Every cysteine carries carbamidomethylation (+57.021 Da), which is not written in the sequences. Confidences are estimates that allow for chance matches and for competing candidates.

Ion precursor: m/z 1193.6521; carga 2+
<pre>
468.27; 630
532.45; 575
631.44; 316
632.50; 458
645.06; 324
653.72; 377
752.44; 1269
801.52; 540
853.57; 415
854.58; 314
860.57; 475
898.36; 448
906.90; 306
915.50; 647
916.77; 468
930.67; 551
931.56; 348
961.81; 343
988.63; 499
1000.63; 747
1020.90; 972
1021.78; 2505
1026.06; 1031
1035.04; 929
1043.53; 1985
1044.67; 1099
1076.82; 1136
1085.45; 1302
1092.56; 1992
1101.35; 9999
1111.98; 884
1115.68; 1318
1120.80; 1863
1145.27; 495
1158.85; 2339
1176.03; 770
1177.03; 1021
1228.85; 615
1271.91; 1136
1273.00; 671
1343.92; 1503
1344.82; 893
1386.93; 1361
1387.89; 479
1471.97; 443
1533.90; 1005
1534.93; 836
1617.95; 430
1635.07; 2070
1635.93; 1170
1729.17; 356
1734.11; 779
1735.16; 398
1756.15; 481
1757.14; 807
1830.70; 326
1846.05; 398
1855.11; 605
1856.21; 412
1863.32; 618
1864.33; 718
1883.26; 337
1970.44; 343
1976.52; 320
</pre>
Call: GKPQIEVTFDIDKNGIVNVTAK
P(correct): 0.99
Elemental formula: C106H176N28O34 | Intensity explained: 71% | Bonds covered: 17 of 21 | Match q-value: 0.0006 | From protein: Chaperone protein DnaK (dnaK, A6QHC3) | Protein's organism: Staphylococcus aureus | Measured neutral mass: 2385.290 Da | Order taken from the database: G1-K2, P3-Q4, G15-I16, N18-V19
Assigned peaks:
* 532.45 = y5
* 631.44 = y6
* 801.52 = y8
* 915.50 = y9
* 1043.53 = y10
* 1158.85 = y11
* 1271.91 = y12
* 1386.93 = y13
* 1533.90 = y14
* 1635.07 = y15
* 1734.11 = y16
* 1863.32 = y17
* 988.63 = y18²⁺
* 1101.35 = y20²⁺
* 653.72 = b6
* 752.44 = b7
* 853.57 = b8
* 1000.63 = b9
* 1115.68 = b10
* 1228.85 = b11
* 1343.92 = b12
* 1471.97 = b13
* 1756.15 = b16
* 1855.11 = b17
* 1035.04 = b19²⁺
* 1085.45 = b20²⁺
* 1120.80 = b21²⁺
* 1617.95 = y15-NH3
* 1846.05 = y17-NH3
* 1044.67 = y10 M+1
* 1273.00 = y12 M+1
* 1344.82 = b12 M+1
* 1387.89 = y13 M+1
* 1534.93 = y14 M+1
* 1635.93 = y15 M+1
* 1735.16 = y16 M+1
* 1856.21 = b17 M+1
* 1864.33 = y17 M+1

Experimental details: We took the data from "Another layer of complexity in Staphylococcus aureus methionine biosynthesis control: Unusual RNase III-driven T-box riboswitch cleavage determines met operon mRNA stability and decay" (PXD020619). The sample under study is from Staphylococcus aureus subsp. aureus str. Newman. Proteins were digested with trypsin. Fragments were measured at unit resolution, so match them within 0.5 m/z.